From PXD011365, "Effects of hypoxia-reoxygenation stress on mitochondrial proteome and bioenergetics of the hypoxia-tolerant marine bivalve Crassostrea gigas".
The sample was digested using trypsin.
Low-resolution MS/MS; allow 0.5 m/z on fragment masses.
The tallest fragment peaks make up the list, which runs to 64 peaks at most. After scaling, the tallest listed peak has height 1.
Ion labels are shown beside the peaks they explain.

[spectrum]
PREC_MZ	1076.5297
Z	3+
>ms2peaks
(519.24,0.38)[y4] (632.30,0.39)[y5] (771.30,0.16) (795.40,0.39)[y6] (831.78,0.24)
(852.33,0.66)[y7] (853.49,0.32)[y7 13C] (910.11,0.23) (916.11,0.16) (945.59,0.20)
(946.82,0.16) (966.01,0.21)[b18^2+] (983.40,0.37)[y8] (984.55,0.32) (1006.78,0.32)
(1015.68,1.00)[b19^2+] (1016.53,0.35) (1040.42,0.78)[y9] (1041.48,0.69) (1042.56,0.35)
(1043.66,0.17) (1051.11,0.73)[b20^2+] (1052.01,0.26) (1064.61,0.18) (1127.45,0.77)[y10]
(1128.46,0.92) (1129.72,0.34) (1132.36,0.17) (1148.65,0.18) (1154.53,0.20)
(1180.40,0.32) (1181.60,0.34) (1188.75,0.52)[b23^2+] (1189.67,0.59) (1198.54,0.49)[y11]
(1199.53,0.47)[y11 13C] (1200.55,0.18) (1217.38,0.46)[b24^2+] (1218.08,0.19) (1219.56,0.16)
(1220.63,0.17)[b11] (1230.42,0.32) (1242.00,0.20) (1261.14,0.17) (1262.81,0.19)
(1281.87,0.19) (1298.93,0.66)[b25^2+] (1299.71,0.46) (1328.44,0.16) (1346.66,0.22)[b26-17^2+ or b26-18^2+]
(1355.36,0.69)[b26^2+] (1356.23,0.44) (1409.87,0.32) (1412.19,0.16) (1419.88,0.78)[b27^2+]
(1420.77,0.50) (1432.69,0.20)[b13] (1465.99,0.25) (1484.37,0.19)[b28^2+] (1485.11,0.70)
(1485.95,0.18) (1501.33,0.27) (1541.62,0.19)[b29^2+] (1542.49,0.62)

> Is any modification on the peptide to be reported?
No, there is none to report.

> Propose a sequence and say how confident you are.
GDEVDSLKFTQLVDIAAQVASGMGYLEENK (confidence 99%)

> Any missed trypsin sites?
Total missed: 1 (after K8).

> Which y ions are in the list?
y4, y5, y6, y7, y8, y9, y10 and y11.